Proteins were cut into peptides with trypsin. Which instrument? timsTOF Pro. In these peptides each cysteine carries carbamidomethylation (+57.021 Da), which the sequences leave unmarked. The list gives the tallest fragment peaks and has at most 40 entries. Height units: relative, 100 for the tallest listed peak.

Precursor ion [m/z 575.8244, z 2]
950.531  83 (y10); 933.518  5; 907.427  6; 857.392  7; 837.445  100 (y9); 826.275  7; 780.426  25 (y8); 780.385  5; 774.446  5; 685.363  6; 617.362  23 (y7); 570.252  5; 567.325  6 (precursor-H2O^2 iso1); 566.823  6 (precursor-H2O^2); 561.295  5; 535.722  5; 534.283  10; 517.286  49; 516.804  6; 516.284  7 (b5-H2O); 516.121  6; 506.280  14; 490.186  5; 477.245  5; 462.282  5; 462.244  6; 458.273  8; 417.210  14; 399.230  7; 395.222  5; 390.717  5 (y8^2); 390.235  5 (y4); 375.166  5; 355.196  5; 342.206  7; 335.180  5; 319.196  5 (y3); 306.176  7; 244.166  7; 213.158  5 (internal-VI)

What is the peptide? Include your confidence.
TVIGYVGAAATK (very high, 99%)

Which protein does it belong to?
Transport permease protein (CCNA_03482, A0A0H3CBP8), residues 102 to 113.

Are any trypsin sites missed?
Zero.

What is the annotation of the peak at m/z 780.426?
At m/z 780.426: y8, corresponding to the last 8 residues (YVGAAATK), charge 1+.